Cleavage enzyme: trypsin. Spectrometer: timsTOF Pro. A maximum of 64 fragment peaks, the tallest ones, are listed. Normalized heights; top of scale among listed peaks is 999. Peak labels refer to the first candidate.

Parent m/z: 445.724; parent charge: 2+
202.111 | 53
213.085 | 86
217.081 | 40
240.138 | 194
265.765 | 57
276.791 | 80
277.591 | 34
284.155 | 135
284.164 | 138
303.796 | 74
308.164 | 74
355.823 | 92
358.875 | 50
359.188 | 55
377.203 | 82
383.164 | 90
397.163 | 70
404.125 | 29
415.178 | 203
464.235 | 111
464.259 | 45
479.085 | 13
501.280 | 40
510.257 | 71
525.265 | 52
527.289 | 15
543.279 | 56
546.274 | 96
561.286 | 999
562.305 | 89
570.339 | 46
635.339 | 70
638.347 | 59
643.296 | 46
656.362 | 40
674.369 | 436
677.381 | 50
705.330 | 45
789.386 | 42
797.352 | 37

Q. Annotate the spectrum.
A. y5+ 561.286; y6+ 674.369; int(PSTE) 415.178; y4+ 464.235; y3+ 377.203; y5-H2O+ 543.279; y3-H2O+ 359.188; b2+ 217.081; y6-H2O+ 656.362

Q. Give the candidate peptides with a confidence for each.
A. TDLPSTEK, 0.99

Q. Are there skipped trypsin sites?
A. None present.

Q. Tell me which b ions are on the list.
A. b2.

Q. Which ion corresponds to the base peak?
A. mz=561.286; ion=y5+; description=the last 5 residues (PSTEK), charge 1+

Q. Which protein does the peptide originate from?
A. GrpE protein homolog 1, mitochondrial (GRPEL1, Q3SZC1), residues 51 to 58.